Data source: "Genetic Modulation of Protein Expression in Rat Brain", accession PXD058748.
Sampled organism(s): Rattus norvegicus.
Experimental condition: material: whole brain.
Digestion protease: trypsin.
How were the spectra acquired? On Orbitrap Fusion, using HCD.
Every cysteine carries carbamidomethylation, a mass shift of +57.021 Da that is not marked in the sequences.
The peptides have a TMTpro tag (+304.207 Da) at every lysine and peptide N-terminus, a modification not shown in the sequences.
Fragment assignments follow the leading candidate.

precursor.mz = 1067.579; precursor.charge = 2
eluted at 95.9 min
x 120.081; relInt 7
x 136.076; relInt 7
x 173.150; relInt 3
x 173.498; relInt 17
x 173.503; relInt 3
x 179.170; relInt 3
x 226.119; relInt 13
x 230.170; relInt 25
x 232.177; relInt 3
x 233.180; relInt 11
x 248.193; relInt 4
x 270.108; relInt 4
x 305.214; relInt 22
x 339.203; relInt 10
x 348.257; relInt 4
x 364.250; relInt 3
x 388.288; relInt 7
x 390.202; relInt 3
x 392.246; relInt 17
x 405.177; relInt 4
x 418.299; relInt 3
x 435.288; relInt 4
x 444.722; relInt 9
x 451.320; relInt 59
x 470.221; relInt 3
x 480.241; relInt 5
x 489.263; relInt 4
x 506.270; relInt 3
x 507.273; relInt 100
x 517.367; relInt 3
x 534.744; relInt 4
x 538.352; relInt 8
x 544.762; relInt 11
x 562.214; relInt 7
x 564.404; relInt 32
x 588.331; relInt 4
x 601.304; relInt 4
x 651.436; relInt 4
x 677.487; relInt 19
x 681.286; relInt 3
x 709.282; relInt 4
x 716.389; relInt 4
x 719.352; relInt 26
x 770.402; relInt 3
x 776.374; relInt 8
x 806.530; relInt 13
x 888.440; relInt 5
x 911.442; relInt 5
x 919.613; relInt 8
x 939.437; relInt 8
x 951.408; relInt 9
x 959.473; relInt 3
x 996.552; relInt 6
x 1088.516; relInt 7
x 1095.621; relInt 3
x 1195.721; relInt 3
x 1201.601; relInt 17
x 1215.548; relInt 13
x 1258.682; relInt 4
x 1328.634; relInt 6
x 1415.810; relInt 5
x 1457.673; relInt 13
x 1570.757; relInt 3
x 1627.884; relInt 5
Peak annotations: y1 at 451.32 | y2 at 564.40 | y3 at 677.49 | y4 at 806.53 | y5 at 919.61 | y7 at 1195.72 | y9 at 1415.81 | y11 at 1627.88 | b1 at 392.25 | b2 at 507.27 | b4 at 719.35 | b5 at 776.37 | b6 at 939.44 | b8 at 1215.55 | b9 at 1328.63 | b10 at 1457.67 | b11 at 1570.76 | b2-H2O at 489.26 | a1 at 364.25 | a6 at 911.44 | PDG internal at 270.11 | EFL internal at 390.20 | PDGYE internal at 562.21 | PDGYEF internal at 709.28 | Imm-F at 120.08 | Imm-Y at 136.08 | tag ion at 305.21
Leading candidate: SDPDGYEFLEILK
Confidence: confident, 99%
PTMs: only the fixed ones
Theoretical neutral mass: 2133.1491 Da
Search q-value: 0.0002
Protein: Calsequestrin-2 (Casq2, P51868)
Neutral mass: 2133.143 Da
Residues whose order the peaks leave open: P3-D4, E7-F8